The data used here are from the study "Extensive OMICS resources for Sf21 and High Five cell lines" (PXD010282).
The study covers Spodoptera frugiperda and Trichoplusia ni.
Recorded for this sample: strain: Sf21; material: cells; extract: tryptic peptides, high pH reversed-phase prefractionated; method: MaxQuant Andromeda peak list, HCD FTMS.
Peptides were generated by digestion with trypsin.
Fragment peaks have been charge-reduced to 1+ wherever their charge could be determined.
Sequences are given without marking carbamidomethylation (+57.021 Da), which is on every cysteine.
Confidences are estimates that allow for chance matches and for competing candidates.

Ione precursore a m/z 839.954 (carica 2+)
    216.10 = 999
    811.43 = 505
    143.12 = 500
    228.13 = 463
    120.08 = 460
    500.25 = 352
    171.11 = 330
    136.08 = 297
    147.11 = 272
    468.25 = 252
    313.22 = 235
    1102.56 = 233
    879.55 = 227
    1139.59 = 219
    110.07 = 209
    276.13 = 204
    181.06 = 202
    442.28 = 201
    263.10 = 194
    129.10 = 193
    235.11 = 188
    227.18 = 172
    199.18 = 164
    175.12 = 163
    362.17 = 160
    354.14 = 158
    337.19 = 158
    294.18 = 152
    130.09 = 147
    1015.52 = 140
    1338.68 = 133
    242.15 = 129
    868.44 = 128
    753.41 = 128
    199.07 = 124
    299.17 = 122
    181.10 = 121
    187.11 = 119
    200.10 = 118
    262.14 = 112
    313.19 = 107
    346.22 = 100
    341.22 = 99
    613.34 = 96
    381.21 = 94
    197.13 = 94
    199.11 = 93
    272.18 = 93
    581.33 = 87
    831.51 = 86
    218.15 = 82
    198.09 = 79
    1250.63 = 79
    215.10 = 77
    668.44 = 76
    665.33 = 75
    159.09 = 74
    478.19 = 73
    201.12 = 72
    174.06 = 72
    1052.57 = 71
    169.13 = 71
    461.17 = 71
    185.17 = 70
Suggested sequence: AVGIAQSALDTAISYAK, secure
Modified residues: none; Chemical formula: C74H123N19O25; Theoretical neutral mass: 1677.8938 Da; Precursor neutral mass: 1677.893 Da
Labelled peaks: 147.11 y1; 218.15 y2; 381.21 y3; 468.25 y4; 581.33 y5; 753.41 y7; 868.44 y8; 1052.57 y10; 1139.59 y11; 1338.68 y13; 171.11 b2; 228.13 b3; 341.22 b4; 129.10 y1-H2O; 130.09 y1-NH3; 201.12 y2-NH3; 1250.63 y12-NH3; 143.12 a2; 313.22 a4; 242.15 GIA internal; 313.19 IAQ internal; 136.08 imm. Y